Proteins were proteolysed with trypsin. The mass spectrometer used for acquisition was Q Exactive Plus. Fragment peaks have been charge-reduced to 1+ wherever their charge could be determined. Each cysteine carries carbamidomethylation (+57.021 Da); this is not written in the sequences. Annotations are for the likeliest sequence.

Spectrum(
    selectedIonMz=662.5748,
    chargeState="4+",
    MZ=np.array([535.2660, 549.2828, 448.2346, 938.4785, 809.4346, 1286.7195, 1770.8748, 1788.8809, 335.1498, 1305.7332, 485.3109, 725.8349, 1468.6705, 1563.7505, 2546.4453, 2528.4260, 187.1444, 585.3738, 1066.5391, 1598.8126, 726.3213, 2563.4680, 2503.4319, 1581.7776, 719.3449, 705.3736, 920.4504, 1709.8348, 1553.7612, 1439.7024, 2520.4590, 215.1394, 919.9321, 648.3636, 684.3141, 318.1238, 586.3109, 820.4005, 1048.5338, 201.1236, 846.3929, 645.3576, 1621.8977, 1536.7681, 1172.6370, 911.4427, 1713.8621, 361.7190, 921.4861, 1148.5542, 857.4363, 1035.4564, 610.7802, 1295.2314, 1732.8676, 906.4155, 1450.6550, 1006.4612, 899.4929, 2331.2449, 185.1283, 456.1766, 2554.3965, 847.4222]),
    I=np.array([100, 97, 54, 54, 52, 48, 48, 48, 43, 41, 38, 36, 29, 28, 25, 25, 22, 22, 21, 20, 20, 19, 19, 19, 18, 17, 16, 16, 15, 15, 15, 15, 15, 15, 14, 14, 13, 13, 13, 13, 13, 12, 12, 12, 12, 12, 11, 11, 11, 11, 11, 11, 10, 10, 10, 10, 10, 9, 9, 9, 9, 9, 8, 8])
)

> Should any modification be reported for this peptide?
The answer is no.

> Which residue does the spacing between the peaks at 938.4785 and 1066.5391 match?
The residue mass of glutamine (Q) is 128.0586, which matches the gap of 128.0606.

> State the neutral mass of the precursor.
Neutral mass = 4 × (m/z − 1.00728) = 2646.270 Da.

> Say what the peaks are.
335.1498,y2
549.2828,y4
809.4346,y6
938.4785,y7
1066.5391,y8
448.2346,b3
719.3449,b6
610.7802,b10++
684.3141,b11++
1468.6705,b12
919.9321,b15++
318.1238,y2-NH3
1048.5338,y8-H2O
705.3736,y11-H2O++
1450.6550,b12-H2O
725.8349,b12-H2O++
726.3213,b12-NH3++
1563.7505,b13-H2O
1148.5542,b19-NH3++
187.1444,TL-CO internal
215.1394,TL internal

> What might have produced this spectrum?
QRYEAAKDEEFTLQEFLTICR 0.99

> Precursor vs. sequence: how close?
Theoretical m/z = 662.5760, thus error = -1.8 ppm.

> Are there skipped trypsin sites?
Missed after R2 and K7; count 2.

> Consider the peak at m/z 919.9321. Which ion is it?
The identity of the m/z 919.9321 peak is b15++: the first 15 residues (QRYEAAKDEEFTLQE), charge 2+.